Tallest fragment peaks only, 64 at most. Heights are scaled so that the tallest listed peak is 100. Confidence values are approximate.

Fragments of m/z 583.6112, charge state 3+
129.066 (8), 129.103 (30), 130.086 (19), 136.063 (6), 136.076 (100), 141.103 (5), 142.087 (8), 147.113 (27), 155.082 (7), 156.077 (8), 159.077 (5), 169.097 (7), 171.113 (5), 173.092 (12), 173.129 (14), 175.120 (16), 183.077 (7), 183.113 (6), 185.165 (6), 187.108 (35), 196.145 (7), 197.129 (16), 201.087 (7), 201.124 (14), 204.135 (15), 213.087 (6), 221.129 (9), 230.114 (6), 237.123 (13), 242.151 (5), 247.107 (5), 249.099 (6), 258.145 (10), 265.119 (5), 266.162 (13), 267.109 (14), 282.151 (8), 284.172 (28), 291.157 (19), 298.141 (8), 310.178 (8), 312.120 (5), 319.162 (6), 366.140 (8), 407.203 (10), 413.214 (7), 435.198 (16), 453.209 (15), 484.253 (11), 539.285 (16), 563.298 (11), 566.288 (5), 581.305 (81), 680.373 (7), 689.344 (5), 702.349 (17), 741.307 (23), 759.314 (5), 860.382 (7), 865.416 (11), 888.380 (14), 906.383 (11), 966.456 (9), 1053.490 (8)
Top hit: EAEAK[+58.0055]GDFYVPAEHK (prob. 0.70)
Precursor neutral mass: 1747.812 Da
Ions assigned:
y1-H2O 129.103
y1-NH3 130.086
Y immonium 136.076
PA-CO internal 141.103
y1 147.113
PA internal 169.097
a2 173.092
b2-H2O 183.077
VP internal 197.129
b2 201.087
EH-H2O internal 249.099
AK[+58.0055] internal 258.145
y2-H2O 266.162
EH internal 267.109
y5-H2O^2 282.151
y2 284.172
y5^2 291.157
PAE internal 298.141
b3-H2O 312.120
y3 413.214
PAEH internal 435.198
y4 484.253
y5-H2O 563.298
y5 581.305
y6 680.373
b7-H2O 741.307
b7 759.314
b8-H2O 888.380
b8 906.383

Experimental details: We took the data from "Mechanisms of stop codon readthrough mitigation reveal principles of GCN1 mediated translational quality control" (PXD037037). The study covers Caenorhabditis elegans and Homo sapiens. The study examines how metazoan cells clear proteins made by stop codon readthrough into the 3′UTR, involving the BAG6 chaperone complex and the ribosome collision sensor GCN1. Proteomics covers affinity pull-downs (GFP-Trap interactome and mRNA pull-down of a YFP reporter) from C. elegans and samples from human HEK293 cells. Cleaved with trypsin. Peptides were fragmented with HCD and the spectra were recorded on Q Exactive HF.